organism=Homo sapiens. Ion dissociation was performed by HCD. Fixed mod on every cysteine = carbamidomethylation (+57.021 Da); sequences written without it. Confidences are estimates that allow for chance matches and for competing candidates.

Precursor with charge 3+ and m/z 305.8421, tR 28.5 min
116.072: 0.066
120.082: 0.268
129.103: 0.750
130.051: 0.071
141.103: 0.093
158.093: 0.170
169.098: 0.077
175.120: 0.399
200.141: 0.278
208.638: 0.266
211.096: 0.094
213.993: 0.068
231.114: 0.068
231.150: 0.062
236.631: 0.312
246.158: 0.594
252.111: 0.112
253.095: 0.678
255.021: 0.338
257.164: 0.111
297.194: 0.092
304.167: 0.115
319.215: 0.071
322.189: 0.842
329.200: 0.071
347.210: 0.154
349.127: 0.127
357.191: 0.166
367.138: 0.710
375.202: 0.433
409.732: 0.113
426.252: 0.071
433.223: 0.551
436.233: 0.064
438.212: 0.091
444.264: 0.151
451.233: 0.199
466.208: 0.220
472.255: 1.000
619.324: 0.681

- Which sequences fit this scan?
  {"PAKFPEAR": "99%"}

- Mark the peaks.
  {"Imm-F": 120.082, "a2": 141.103, "y1-NH3": 158.093, "b2": 169.098, "y1": 175.120, "internal AK": 200.141, "y4^2+": 236.631, "y2": 246.158, "b3": 297.194, "internal AKF": 347.210, "y3-H2O": 357.191, "y3": 375.202, "y7^2+": 409.732, "b4-H2O": 426.252, "b4": 444.264, "y4": 472.255, "y5": 619.324}